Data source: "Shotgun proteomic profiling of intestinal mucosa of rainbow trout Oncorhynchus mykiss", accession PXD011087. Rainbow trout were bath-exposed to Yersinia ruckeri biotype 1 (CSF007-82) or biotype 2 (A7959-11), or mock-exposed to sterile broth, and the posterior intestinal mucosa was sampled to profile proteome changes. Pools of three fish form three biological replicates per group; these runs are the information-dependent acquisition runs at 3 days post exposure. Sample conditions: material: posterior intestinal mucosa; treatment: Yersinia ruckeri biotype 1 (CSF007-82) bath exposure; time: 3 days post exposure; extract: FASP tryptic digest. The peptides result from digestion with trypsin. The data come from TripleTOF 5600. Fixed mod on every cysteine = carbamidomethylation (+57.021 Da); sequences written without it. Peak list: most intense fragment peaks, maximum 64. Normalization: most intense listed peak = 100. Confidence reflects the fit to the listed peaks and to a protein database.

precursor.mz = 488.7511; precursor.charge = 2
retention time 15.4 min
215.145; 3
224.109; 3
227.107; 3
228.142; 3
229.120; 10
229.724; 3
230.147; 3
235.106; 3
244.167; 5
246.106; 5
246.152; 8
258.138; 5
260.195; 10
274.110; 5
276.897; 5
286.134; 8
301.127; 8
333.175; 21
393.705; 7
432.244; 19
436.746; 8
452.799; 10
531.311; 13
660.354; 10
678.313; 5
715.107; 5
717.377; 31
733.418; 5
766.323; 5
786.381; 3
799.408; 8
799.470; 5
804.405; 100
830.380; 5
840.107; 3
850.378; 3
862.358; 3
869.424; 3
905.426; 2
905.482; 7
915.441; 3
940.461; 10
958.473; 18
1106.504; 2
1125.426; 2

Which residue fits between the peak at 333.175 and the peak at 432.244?
Gap of 99.069 observed, consistent with residue mass 99.068 for valine (V).

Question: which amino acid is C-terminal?
That is lysine (K).

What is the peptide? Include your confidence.
ATSGEVVADK [0.99]

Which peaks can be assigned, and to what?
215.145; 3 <?>
224.109; 3 <?>
227.107; 3 <?>
228.142; 3 <?>
229.120; 10 <?>
229.724; 3 <?>
230.147; 3 <?>
235.106; 3 <?>
244.167; 5 <?>
246.106; 5 <int(TSG)>
246.152; 8 <?>
258.138; 5 <?>
260.195; 10 <?>
274.110; 5 <?>
276.897; 5 <?>
286.134; 8 <?>
301.127; 8 <?>
333.175; 21 <y3>
393.705; 7 <y8-H2O²⁺>
432.244; 19 <y4>
436.746; 8 <?>
452.799; 10 <?>
531.311; 13 <y5>
660.354; 10 <y6>
678.313; 5 <?>
715.107; 5 <?>
717.377; 31 <y7>
733.418; 5 <?>
766.323; 5 <?>
786.381; 3 <?>
799.408; 8 <?>
799.470; 5 <?>
804.405; 100 <y8>
830.380; 5 <b9>
840.107; 3 <?>
850.378; 3 <?>
862.358; 3 <?>
869.424; 3 <?>
905.426; 2 <?>
905.482; 7 <?>
915.441; 3 <?>
940.461; 10 <?>
958.473; 18 <?>
1106.504; 2 <?>
1125.426; 2 <?>

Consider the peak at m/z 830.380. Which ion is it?
Assignment for m/z 830.380: b9, i.e. the first 9 residues (ATSGEVVAD), charge 1+.

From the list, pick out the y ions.
y3, y4, y5, y6, y7 and y8.

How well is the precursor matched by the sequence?
The calculated m/z comes out at 488.7509, for an error of +0.4 ppm.